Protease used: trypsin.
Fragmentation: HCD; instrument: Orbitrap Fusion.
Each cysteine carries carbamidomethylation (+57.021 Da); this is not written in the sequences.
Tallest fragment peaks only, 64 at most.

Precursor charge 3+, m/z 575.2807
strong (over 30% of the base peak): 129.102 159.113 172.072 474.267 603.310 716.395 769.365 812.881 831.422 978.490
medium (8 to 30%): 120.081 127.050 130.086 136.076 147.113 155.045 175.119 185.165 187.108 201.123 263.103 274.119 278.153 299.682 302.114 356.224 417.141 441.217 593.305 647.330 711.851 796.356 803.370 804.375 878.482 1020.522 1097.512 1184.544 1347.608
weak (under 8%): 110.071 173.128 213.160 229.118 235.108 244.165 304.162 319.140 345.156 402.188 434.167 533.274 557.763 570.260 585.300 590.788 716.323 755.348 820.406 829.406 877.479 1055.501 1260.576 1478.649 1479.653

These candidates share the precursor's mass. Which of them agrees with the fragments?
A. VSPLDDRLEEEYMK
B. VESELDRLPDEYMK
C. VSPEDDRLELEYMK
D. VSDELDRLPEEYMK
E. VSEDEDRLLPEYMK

(D)
b and y ions matched to peaks: 8 for A, 7 for B, 7 for C, 12 for D and 8 for E.

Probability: 99%
Annotation: 129.102 [y1-H2O+], 130.086 [y1-NH3+], 136.076 [immonium Y], 147.113 [y1+], 159.113 [a2+], 187.108 [b2+], 278.153 [y2+], 441.217 [y3+], 533.274 [y8++], 570.260 [y4+], 590.788 [y9++], 647.330 [y10++], 711.851 [y11++], 769.365 [y12++], 796.356 [y6+], 812.881 [y13++]